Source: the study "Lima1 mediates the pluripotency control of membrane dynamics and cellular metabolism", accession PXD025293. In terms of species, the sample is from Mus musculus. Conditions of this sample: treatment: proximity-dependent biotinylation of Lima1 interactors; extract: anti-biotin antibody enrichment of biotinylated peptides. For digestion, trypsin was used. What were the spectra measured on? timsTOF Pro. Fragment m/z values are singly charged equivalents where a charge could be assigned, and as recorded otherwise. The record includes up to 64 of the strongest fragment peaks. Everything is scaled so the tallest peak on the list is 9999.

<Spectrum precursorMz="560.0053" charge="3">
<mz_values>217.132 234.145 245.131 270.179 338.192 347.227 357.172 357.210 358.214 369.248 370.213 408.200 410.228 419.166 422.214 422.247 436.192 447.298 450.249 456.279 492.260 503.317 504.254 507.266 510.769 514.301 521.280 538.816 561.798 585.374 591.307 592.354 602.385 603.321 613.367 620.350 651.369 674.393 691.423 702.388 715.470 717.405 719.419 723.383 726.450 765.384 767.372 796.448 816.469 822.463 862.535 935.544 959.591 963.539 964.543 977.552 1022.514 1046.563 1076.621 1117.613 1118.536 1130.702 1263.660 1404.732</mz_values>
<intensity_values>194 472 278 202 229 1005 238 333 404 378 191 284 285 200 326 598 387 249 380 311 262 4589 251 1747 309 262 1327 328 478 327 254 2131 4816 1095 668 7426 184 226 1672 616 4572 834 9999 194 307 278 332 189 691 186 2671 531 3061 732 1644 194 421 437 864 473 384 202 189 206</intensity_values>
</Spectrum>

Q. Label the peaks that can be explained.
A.
ion	m/z
y2 +SK	234.145
y3 +L	347.227
y5 +GV	503.317
y6 +V	602.385
y7 +L	715.470
y8 +F	862.535
y9 +P	959.591
b4	450.249
b5 +G	507.266
b6 +L	620.350
b7 +V	719.419
b8 +P	816.469
b9 +F	963.539
b10 +L	1076.621
b10 2+	538.816
b5-H2O 2+	245.131
b6-NH3	603.321
b7-NH3	702.388
a4	422.247
a6	592.354
a7	691.423
a9	935.544
internal GLV	270.179
internal GVLS	357.210
internal PFL	358.214
internal LVGV	369.248
internal VNHG	408.200
internal NHGL	422.214
internal PFLVG	514.301
internal PFLVGV	613.367

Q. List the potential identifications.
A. VVNHGLVPFLVGVLSK
Probability correct: 0.99
Alternative assignments: none

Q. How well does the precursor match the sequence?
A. Theory gives m/z 560.0065; the error is then -2.2 ppm.

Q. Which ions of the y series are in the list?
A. y2, y3, y5, y6, y7, y8 and y9.

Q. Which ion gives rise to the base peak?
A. At m/z 719.419 the ion is b7, which denotes the first 7 residues (VVNHGLV), charge 1+.

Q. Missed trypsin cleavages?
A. It has none.